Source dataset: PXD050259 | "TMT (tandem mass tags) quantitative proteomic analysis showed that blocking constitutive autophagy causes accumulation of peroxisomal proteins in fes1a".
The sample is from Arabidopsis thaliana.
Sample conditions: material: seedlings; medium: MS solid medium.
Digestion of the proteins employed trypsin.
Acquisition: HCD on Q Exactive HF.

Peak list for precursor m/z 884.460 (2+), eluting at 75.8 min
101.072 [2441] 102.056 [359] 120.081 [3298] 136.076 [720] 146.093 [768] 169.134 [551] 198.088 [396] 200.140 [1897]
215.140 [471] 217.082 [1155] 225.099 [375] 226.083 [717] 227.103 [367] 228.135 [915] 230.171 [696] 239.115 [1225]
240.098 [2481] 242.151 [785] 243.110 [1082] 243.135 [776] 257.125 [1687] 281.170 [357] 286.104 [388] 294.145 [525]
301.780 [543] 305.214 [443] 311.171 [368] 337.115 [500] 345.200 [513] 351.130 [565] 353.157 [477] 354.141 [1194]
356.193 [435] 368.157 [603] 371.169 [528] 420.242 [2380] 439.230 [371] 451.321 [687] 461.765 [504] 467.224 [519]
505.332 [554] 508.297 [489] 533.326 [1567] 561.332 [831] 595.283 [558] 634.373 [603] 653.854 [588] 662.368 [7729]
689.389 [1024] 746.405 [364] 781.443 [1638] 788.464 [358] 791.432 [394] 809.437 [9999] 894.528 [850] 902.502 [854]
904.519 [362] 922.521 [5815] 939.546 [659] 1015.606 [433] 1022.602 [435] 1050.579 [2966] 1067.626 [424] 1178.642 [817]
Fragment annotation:
420.242	b1
533.326	b2
662.368	b3
809.437	b4
922.521	b5
1050.579	b6
1178.642	b7
217.082	y2-H2O
791.432	b4-H2O
904.519	b5-H2O
505.332	a2
634.373	a3
781.443	a4
894.528	a5
200.140	internal NI-CO
215.140	internal LE-CO
228.135	internal NI
242.151	internal LQ
243.110	internal QN
243.135	internal LE
257.125	internal QQ
356.193	internal QNI
371.169	internal QQN
101.072	Imm-Q
102.056	Imm-E
120.081	Imm-F
305.214	cleaved tag
Top candidate: (+304.21)-DLEFLQQQNIES [0.99]
Molecular formula: C71[13C]7H123N17[15N]2O27
Calculated mass: 1766.9011 Da
Matched intensity: 69%
Cleavages seen: 7 of 11